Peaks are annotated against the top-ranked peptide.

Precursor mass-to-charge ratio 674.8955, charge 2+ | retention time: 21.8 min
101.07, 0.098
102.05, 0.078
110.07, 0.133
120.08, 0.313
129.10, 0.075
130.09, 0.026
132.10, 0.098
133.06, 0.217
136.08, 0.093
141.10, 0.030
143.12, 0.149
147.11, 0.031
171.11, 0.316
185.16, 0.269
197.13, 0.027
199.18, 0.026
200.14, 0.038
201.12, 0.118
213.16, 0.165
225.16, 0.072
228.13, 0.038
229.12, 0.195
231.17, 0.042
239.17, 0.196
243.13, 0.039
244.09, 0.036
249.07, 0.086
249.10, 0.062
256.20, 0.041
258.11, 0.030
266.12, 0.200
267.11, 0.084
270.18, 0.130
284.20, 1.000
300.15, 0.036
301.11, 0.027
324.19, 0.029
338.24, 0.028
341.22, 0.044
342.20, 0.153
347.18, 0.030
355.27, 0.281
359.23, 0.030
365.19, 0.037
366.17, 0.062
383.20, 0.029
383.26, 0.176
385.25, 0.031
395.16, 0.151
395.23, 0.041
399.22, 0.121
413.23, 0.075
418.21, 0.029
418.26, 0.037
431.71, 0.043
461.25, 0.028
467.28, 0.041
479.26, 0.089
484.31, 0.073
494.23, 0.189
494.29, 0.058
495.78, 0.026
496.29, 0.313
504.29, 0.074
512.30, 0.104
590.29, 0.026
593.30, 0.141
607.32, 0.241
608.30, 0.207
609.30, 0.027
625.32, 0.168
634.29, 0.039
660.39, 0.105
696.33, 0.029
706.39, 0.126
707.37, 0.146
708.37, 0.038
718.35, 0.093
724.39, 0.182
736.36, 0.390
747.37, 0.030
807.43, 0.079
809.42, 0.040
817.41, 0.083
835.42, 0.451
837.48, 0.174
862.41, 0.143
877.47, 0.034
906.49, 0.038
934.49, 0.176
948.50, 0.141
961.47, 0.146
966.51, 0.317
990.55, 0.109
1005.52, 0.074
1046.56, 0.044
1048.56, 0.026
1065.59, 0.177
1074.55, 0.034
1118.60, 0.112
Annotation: y1 (132.10), y2 (231.17), y3 (359.23), y4 (496.29), y6 (724.39), y7 (837.48), y8 (966.51), y9 (1065.59), b2 (171.11), b3 (284.20), b4 (383.26), b5 (512.30), b9 (990.55), b9++ (495.78), y2-H2O (213.16), y3-H2O (341.22), y3-NH3 (342.20), y4-NH3 (479.26), y5-H2O (607.32), y5-NH3 (608.30), y6-H2O (706.39), y6-NH3 (707.37), y8-H2O (948.50), y9-NH3 (1048.56), b5-H2O (494.29), a2 (143.12), a3 (256.20), a4 (355.27), a5 (484.31), int(QV-CO) (200.14), int(VE-CO) (201.12), int(QV) (228.13), int(VE) (229.12), int(EL) (243.13), int(EH-H2O) (249.10), int(HQ) (266.12), int(EH) (267.11), int(GLV) (270.18), int(HQV) (365.19), int(VEH) (366.17), int(EHQ) (395.16), int(GLVE) (399.22), int(VEHQ) (494.23), Q immonium (101.07), E immonium (102.05), H immonium (110.07)
Potential peptides:
#1 LGLVELVEHQVL, probability 99%
Modified residues: none; Formula: C62H105N15O18; Calculated monoisotopic mass: 1347.7762 Da; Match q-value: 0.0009; Source protein: Proliferation-associated protein A (prlA, Q1ZXG4); Protein positions: 294-305; Measured neutral mass: 1347.776 Da

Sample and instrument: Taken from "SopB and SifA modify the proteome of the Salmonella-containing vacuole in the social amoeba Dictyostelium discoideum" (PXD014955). The study's record names Dictyostelium discoideum and Salmonella enterica subsp. enterica serovar Typhimurium str. 14028S. Cleaved with trypsin. Note that the data were acquired on Q Exactive with HCD fragmentation.